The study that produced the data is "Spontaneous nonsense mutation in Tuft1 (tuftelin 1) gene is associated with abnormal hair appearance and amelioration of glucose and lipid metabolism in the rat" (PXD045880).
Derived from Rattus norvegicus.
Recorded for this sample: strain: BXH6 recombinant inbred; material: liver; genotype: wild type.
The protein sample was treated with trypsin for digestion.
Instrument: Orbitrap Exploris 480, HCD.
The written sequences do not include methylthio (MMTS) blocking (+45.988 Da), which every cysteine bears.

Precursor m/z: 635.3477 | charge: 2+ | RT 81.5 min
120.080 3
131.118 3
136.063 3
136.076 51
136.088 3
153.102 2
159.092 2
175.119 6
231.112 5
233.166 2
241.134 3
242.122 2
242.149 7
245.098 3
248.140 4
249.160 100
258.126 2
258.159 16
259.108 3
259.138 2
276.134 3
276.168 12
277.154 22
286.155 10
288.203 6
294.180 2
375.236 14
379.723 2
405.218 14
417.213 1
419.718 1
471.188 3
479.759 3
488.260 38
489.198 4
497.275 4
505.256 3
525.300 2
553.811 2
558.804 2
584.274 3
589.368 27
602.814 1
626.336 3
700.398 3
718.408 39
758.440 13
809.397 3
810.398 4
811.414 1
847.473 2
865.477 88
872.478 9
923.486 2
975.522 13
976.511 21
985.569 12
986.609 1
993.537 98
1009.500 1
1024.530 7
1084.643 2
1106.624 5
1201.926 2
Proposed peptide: YIQFETLVTR - 99%
Formula: C59H92N14O17; Calculated monoisotopic mass: 1268.6765 Da; Share of listed intensity explained: 82%; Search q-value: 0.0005; Protein match: Flavin-containing monooxygenase 3 (Fmo3, Q9EQ76); Location: 103-112; Organism: Rattus norvegicus; Neutral mass: 1268.681 Da
Annotation: 120.080: F immonium, 136.076: Y immonium, 175.119: y1, 242.149: int(IQ), 248.140: int(QF-CO), 249.160: a2, 258.159: y2-H2O, 259.138: y2-NH3, 276.134: int(QF), 276.168: y2, 277.154: b2, 375.236: y3, 405.218: b3, 488.260: y8-H2O(2+), 497.275: y8(2+), 553.811: y9(2+), 589.368: y5, 626.336: p-H2O(2+), 700.398: y6-H2O, 718.408: y6, 847.473: y7-H2O, 865.477: y7, 975.522: y8-H2O, 976.511: b8-H2O, 993.537: y8, 1106.624: y9
Looks chimeric with: WVINPSGGLISK, charge 2, m/z 635.86; its peaks: 286.155: b2, 758.440: y8, 811.414: b8, 985.569: y10, 1084.643: y11